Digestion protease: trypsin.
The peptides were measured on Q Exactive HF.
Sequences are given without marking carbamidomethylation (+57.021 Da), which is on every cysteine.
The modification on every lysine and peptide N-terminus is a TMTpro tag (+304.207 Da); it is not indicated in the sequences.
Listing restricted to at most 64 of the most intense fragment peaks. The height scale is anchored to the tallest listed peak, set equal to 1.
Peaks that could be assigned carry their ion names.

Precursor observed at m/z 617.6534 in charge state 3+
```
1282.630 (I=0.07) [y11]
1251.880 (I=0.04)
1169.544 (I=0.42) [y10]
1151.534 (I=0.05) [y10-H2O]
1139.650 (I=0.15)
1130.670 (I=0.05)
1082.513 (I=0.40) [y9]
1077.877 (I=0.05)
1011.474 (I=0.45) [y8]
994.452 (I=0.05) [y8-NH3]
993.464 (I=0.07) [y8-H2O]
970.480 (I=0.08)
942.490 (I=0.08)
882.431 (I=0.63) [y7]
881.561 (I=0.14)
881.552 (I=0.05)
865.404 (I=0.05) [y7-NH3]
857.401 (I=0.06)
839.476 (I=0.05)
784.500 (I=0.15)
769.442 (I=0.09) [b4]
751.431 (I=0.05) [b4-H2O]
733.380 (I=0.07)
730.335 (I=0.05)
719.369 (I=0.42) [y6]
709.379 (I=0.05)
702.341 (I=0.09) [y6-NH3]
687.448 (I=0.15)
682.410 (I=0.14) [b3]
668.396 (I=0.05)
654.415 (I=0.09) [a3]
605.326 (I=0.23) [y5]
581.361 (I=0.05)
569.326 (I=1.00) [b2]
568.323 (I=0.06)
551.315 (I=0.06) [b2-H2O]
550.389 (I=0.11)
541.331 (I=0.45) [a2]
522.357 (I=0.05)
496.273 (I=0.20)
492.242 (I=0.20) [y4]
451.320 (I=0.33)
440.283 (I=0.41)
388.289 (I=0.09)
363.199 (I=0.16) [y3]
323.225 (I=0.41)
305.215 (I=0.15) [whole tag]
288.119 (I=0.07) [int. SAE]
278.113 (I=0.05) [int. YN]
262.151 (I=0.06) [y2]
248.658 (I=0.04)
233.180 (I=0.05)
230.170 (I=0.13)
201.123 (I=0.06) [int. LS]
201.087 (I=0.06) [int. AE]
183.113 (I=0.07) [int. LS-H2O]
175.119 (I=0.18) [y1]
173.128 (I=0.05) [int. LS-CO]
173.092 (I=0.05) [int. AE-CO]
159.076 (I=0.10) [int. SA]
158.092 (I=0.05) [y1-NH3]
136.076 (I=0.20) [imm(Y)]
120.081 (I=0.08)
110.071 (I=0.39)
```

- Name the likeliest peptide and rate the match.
  TYLSAEYNLETSR - confident, 99%

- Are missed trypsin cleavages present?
  Count: 0.

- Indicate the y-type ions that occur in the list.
  y1, y2, y3, y4, y5, y6, y7, y8, y9, y10 and y11.

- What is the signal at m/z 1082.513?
  The peak at m/z 1082.513 comes from y9, that is, the last 9 residues (AEYNLETSR), charge 1+.

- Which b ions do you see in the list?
  b2, b3 and b4.